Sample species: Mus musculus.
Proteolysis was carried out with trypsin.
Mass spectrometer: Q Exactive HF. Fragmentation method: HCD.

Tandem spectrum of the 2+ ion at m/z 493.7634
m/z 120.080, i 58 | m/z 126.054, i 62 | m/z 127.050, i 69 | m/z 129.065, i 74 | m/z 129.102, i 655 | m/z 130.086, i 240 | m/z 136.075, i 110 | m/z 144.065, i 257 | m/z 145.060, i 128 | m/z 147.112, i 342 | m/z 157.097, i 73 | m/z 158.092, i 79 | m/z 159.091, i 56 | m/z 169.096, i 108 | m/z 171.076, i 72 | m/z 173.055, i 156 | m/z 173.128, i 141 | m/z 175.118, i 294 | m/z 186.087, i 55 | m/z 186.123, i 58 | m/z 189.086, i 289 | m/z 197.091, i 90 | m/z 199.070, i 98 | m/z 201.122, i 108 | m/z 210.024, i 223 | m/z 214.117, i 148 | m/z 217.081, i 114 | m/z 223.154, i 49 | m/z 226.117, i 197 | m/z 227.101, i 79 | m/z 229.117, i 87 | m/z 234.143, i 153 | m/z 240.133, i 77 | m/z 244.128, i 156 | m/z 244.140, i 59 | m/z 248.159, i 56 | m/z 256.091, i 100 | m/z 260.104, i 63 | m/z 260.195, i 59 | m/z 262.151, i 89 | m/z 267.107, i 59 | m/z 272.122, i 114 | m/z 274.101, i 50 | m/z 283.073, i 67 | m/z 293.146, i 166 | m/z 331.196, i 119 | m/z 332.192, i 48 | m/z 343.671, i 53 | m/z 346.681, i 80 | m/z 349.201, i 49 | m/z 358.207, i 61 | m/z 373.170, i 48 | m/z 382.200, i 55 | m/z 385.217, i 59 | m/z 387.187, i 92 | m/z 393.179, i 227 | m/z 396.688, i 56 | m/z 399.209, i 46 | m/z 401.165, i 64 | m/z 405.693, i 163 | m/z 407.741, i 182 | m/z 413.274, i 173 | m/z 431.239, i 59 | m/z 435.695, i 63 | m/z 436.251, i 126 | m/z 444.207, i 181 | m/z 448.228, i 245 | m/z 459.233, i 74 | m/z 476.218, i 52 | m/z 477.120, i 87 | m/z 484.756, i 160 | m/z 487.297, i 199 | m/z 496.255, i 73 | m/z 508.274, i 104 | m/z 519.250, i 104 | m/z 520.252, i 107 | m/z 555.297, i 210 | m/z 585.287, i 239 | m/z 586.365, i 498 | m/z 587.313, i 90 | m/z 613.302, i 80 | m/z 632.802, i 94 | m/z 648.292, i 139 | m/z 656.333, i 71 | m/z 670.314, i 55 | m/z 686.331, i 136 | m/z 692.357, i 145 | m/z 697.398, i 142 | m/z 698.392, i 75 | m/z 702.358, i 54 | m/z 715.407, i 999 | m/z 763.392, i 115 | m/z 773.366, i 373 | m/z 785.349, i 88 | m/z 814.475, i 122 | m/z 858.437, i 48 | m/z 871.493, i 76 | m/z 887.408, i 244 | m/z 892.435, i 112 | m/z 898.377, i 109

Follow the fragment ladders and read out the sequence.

Precursor m/z 493.7634, charge 2+, neutral mass 985.512 Da.

y series, C-terminal residue first, counted from water plus a proton (19.018):
y1 147.112: +128.094 = K
y2 234.143: +87.031 = S
y3 331.196: +97.053 = P
y4 487.297: +156.101 = R
y5 586.365: +99.068 = V
y6 715.407: +129.042 = E
y7 814.475: +99.068 = V
y8 871.493: +57.018 = G
From: last y ion; to: whole peptide (MH+); difference: 115.03 = possibly D

The b ions, taken from the N-terminus, build up from a proton (1.007):
b2 173.055: +172.048 = perhaps D + G (order unknown)
b3 272.122: +99.067 = V
b4 401.165: +129.043 = E
b6 656.333: +255.168 = perhaps R + V (order unknown)
(MH+ - H2O) less the final b ion: 312.18 = unidentified residues

What the steps support is [115.03 Da]GVEVRPSK; they leave the rest open.

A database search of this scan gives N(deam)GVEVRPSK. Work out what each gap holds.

Gap 115.03 -> N(deam) (115.027)
Calculated mass 985.519 Da; observed 985.512 Da.

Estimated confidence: very high
Ion assignments: y6+ (715.407); y1-H2O+ (129.102); y5+ (586.365); y1+ (147.112); y1-NH3+ (130.086); y4+ (487.297); y7++ (407.741); precursor-H2O++ (484.756); a3+ (244.128); b2+ (173.055); y2+ (234.143); y6-H2O+ (697.398); a2+ (145.060); y8++ (436.251); y7+ (814.475); y3+ (331.196); b3+ (272.122); y8+ (871.493); b6+ (656.333); b4+ (401.165); y6++ (358.207); int EVR (385.217); y6-H2O++ (349.201); a4+ (373.170)